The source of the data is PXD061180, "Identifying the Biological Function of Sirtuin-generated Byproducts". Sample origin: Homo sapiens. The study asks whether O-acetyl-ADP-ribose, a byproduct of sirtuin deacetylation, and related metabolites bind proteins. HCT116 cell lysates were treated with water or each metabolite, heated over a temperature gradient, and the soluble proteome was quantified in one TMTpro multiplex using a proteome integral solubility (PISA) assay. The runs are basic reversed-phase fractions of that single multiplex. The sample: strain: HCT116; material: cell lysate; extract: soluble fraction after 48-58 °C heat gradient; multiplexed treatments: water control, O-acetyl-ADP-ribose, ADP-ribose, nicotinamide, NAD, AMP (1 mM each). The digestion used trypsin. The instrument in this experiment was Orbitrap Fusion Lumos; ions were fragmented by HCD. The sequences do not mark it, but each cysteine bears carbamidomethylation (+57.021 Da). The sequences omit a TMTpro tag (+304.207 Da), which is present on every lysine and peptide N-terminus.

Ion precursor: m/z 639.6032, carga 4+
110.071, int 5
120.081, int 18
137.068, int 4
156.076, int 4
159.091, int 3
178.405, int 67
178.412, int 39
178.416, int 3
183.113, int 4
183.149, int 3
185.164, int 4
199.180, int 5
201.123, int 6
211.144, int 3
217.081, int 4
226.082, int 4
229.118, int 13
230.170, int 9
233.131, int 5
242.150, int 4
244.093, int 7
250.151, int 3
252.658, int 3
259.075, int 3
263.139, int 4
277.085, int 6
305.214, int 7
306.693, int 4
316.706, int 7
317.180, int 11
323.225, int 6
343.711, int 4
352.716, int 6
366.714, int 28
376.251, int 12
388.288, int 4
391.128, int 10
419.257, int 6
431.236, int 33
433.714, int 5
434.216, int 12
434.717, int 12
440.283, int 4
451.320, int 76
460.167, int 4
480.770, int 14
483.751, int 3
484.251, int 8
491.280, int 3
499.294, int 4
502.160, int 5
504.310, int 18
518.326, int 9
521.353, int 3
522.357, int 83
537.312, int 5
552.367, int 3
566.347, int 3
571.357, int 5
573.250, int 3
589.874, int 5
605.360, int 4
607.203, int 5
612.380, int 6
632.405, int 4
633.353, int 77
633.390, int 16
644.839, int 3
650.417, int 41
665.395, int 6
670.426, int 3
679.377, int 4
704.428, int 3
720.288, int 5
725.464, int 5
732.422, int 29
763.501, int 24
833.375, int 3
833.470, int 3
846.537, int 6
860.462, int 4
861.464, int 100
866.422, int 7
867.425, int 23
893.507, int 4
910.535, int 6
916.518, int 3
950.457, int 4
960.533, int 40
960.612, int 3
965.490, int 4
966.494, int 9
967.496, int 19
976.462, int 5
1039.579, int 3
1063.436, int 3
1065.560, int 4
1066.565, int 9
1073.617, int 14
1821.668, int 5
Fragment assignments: 183.113 internal LS-18; 201.123 internal LS; 217.081 internal SE; 226.082 internal EN-18; 229.118 internal EV; 242.150 internal LQ; 244.093 internal EN; 259.075 internal EM(+15.99)-18; 277.085 internal EM(+15.99); 305.214 cleaved tag; 376.251 b1; 391.128 internal NEM(+15.99); 451.320 y1; 460.167 internal SENE; 504.310 b2; 522.357 y2; 605.360 a3; 632.405 y3-18; 633.353 b3; 633.390 y3-17; 650.417 y3; 704.428 a4; 732.422 b4; 763.501 y4; 833.470 a5; 846.537 y5-64; 861.464 b5; 893.507 y5-17; 910.535 y5; 960.533 b6; 1039.579 y6; 1073.617 b7
Putative IDs:
1) AQEVEVLLSENEM(+15.99)LQAK (prob. 99%)
Modifications: oxidation on M13
Theoretical neutral mass: 2554.3810 Da
Mass error: +1.1 ppm
Backbone bonds with an ion: 13 of 16
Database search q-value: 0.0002
Residues whose order the peaks leave open: L8-N11